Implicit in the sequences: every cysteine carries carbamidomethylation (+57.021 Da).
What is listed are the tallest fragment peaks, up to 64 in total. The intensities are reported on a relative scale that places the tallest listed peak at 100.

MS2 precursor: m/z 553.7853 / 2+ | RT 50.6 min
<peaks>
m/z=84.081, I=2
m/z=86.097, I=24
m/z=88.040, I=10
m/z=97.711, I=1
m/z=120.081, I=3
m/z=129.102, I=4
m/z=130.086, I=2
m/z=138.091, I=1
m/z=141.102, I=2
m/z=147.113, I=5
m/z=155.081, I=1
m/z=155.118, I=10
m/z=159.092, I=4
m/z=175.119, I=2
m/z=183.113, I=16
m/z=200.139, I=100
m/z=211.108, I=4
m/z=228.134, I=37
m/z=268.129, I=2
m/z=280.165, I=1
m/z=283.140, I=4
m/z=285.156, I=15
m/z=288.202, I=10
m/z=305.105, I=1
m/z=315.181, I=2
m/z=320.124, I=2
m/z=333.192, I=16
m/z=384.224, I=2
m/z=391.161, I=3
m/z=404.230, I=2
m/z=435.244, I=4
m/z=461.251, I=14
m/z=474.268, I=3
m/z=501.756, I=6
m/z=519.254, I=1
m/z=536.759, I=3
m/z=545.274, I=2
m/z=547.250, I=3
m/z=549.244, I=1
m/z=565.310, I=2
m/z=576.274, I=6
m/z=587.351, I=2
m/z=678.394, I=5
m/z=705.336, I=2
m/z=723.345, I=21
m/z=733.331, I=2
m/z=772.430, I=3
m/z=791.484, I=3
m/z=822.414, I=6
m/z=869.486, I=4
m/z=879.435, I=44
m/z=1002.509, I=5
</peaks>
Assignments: y1 +K 147.113, y2 +W 333.192, y3 +A 404.230, y4 +G 461.251, y5 +D 576.274, y6 +F 723.345, y7 +V 822.414, y8 +G 879.435, b2 +NL 228.134, b3 +G 285.156, b4 +V 384.224, y1-H2O 129.102, y1-NH3 130.086, y2-H2O 315.181, y6-H2O 705.336, b2-NH3 211.108, b3-NH3 268.129, a2 200.139, precursor-NH3 2+ 545.274, internal FDG 320.124, internal FDGA 391.161, Imm-K-NH3 84.081, Imm-L/I 86.097, Imm-D 88.040, Imm-F 120.081, Imm-W 159.092
Likeliest peptide: NLGVFDGAWK, 99%
Calculated monoisotopic mass: 1105.5556 Da
Intensity explained: 77%
Cleavages seen: 8 of 9
Measured neutral mass: 1105.556 Da
Likely co-fragmented peptide: VSLHAGLIPGQIADLR (3+, m/z 553.99): y1 175.119, y2 288.202, y4 474.268, b6 565.310, y5 587.351, b7 678.394, y7 772.430, y8 869.486

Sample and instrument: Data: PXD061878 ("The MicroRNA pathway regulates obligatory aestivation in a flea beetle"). The sample analysed here came from Psylliodes chrysocephalus. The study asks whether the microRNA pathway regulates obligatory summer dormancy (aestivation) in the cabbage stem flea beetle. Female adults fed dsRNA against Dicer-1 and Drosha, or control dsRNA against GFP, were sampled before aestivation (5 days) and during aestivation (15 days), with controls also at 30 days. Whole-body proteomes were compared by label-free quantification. Cleaved with trypsin. For these measurements the instrument was Q Exactive and fragmentation was done by HCD.